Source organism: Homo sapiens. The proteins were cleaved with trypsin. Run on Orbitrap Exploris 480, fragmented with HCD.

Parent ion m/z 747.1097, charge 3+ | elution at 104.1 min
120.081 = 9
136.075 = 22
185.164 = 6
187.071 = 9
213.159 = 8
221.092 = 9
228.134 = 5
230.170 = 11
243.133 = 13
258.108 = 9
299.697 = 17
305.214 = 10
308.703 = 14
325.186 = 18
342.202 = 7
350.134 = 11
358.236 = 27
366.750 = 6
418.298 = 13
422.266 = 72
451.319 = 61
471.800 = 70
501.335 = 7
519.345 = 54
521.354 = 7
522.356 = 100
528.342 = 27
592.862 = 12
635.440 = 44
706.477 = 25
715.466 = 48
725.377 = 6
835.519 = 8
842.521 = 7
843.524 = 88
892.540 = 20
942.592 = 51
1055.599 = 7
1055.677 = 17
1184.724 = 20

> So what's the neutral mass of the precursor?
2238.307 Da, i.e. (m/z − 1.00728) × 3.

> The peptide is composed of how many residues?
Residue count: 15.

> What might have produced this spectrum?
1. [TMTpro]-LTPVQVLEYGEAIAK[TMTpro] - 99%

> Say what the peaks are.
136.075 imm(Y), 185.164 internal VL-CO, 187.071 internal GE, 213.159 internal VL, 221.092 internal YG, 228.134 internal VQ, 243.133 internal LE, 258.108 internal GEA, 305.214 intact tag, 325.186 internal PVQ, 342.202 internal VLE, 350.134 internal EYG, 418.298 b1+, 451.319 y1+, 501.335 b2-H2O+, 519.345 b2+, 522.356 y2+, 635.440 y3+, 706.477 y4+, 715.466 b4+, 835.519 y5+, 843.524 b5+, 892.540 y6+, 942.592 b6+, 1055.599 y7+, 1055.677 b7+, 1184.724 b8+

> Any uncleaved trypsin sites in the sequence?
None.

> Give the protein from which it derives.
Sorbin and SH3 domain-containing protein 1 (SORBS1, Q9BX66), residues 861 to 875.

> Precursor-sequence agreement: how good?
Theoretical m/z 747.1113; mass error -2.1 ppm.

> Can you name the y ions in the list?
y1, y2, y3, y4, y5, y6 and y7.